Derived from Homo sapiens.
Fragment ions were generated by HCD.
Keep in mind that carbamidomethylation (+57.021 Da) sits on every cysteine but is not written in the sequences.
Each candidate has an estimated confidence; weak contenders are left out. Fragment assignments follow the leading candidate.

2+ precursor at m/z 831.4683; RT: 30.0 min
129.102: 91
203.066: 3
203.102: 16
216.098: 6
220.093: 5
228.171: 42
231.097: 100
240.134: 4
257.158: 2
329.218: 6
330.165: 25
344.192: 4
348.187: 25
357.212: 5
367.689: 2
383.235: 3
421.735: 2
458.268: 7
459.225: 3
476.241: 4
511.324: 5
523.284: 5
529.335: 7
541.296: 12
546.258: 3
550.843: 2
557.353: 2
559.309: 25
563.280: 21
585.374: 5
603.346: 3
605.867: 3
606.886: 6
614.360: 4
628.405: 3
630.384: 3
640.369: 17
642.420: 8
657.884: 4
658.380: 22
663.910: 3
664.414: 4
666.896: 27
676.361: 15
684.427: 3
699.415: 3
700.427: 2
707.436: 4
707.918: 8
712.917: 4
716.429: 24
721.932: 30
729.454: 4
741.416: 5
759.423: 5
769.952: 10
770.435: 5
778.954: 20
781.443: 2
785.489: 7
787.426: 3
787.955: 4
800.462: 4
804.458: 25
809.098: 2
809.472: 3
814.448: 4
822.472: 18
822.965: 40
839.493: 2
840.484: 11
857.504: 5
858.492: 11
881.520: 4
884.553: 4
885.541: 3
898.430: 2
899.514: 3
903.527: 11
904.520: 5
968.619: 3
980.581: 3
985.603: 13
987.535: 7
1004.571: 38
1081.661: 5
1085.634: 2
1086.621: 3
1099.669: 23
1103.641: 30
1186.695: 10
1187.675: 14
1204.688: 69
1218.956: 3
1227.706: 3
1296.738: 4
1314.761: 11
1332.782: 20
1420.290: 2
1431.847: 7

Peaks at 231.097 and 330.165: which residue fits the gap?
Peak-to-peak difference 99.068; matches valine (V), residue mass 99.068.

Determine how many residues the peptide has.
15 residues long.

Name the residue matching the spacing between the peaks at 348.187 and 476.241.
Subtraction gives 128.054, which matches the residue mass of glutamine (Q) (128.059).

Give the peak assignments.
b2 231.097, y11 1204.688, int VK 228.171, p-NH3 2+ 822.965, y9 1004.571, b13 2+ 721.932, y10 1103.641, y12 2+ 666.896, b5 559.309, y3 348.187, y7 804.458, b3 330.165, y13 2+ 716.429, b10 1099.669, b6 658.380, y5 563.280, b14 2+ 778.954, y12 1332.782, p-H2O 2+ 822.472, b6-H2O 640.369, a2 203.102, y6 676.361, b5-H2O 541.296, y8 903.527, b8-H2O 840.484, b12 1314.761, b8 858.492, b14-H2O 2+ 769.952, b11 1186.695, y13-NH3 2+ 707.918, y13 1431.847, int VKT 329.218, int SQ 216.098, b7-H2O 741.416, b14-NH3 2+ 770.435, b10-H2O 1081.661, y2 220.093, b7 759.423, int EVK 357.212, b12 2+ 657.884, int SQK 344.192, y4 476.241, y2-NH3 203.066, a6 630.384, y7-NH3 787.426, y10-NH3 1086.621, y10-H2O 1085.634

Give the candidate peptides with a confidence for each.
TEVKTVTVKISQKNS (good, 90%)

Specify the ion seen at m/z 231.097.
Assignment for m/z 231.097: b2, i.e. the first 2 residues (TE), charge 1+.

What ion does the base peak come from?
The ion at m/z 231.097 is b2, corresponding to the first 2 residues (TE), charge 1+.

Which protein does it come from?
Aldehyde dehydrogenase 1A1 (ALDH1A1, P00352), residues 487 to 501.

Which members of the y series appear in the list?
y2, y3, y4, y5, y6, y7, y8, y9, y10, y11, y12 and y13.